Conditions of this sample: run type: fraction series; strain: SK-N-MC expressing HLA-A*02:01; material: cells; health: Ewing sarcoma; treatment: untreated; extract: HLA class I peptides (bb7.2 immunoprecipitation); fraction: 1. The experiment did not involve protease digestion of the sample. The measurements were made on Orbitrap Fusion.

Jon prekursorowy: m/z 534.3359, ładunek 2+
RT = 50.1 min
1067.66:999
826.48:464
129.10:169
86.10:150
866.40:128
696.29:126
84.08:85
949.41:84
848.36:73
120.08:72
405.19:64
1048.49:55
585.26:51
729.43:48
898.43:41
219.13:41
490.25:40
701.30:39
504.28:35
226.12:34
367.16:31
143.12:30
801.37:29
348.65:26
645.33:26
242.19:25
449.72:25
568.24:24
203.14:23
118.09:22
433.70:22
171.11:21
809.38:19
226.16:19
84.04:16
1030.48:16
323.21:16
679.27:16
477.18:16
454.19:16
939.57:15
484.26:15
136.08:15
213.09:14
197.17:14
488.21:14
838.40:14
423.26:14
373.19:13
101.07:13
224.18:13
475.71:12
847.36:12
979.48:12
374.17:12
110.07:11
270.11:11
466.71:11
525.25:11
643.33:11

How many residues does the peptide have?
Residues: 9.

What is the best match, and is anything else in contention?
KLPPKPQFL
ID confidence: almost certain

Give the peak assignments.
84.04 = Q-NH3 immonium | 84.08 = K-NH3 immonium | 86.10 = L/I immonium | 101.07 = Q immonium | 120.08 = F immonium | 224.18 = b2-H2O | 242.19 = b2 | 323.21 = int(PPK) | 373.19 = int(PQF) | 504.28 = y4 | 729.43 = y6 | 826.48 = y7 | 939.57 = y8 | 1067.66 = p
Looks chimeric with: GLPPGDSNQLA/2 at m/z 534.77, with 171.11 = b2 | 203.14 = y2 | 801.37 = y8 | 866.40 = b9 | 898.43 = y9 | 979.48 = b10